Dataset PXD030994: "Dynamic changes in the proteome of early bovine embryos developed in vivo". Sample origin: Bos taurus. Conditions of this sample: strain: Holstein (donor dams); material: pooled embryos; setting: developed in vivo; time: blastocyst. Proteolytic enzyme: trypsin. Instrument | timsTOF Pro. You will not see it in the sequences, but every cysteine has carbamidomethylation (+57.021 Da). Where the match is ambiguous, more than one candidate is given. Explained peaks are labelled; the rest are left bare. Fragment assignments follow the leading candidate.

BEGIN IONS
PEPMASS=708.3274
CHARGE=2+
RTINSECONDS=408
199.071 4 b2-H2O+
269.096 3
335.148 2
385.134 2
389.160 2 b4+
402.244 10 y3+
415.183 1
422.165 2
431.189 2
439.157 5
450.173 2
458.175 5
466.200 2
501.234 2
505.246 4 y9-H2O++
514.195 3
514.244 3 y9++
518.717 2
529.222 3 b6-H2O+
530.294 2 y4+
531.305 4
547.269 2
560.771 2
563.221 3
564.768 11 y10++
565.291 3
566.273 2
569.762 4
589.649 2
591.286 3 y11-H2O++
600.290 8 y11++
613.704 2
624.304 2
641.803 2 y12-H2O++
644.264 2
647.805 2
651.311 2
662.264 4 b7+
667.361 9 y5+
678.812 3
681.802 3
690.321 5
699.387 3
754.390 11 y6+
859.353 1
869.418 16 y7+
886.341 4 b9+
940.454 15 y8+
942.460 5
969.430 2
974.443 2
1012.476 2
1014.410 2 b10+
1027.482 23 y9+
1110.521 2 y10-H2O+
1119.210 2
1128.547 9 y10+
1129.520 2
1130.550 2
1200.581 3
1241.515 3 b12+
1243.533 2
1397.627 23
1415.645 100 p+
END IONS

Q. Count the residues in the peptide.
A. Residues: 13.

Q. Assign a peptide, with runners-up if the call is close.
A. DTATSADSHQNLR, probability 99%